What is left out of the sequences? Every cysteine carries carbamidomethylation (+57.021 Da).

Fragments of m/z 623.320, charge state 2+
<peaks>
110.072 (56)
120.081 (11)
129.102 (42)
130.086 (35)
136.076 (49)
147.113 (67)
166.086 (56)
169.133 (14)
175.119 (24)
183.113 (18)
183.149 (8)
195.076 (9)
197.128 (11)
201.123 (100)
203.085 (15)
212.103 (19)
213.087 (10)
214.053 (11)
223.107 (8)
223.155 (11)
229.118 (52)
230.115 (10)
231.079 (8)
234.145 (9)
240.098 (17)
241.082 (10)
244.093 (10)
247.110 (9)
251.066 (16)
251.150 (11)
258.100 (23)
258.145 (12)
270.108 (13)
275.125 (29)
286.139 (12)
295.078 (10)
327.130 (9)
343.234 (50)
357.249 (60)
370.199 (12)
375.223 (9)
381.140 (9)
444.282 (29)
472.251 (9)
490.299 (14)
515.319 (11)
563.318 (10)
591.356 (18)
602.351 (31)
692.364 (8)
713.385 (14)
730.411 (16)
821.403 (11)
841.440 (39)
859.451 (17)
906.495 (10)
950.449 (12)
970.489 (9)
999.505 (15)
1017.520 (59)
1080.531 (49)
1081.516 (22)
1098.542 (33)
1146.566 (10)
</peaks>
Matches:
  VEGTEQSASPLK - 0.99
Modifications: none; Molecular formula: C52H88N14O21; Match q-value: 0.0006; Precursor neutral mass: 1244.625 Da; Order not fixed by the main ion series: P10-L11
Fragment ions: 147.113 [y_1]; 357.249 [y_3]; 444.282 [y_4]; 515.319 [y_5]; 602.351 [y_6]; 730.411 [y_7]; 859.451 [y_8]; 1017.520 [y_10]; 1146.566 [y_11]; 229.118 [b_2]; 286.139 [b_3]; 129.102 [y_1-H2O]; 130.086 [y_1-NH3]; 713.385 [y_7-NH3]; 841.440 [y_8-H2O]; 999.505 [y_10-H2O]; 1081.516 [b_11-H2O]; 201.123 [a_2]; 258.145 [a_3]

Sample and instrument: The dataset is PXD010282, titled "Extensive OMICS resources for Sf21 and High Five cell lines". The study covers Spodoptera frugiperda and Trichoplusia ni. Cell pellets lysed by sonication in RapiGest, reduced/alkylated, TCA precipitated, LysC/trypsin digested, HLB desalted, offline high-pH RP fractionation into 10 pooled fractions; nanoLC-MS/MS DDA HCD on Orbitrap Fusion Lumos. Sample details: strain: Sf21; material: cells; extract: tryptic peptides, high pH reversed-phase prefractionated; method: MaxQuant Andromeda peak list, HCD FTMS. Digestion: trypsin. Note that fragments of known charge are reported as if singly charged.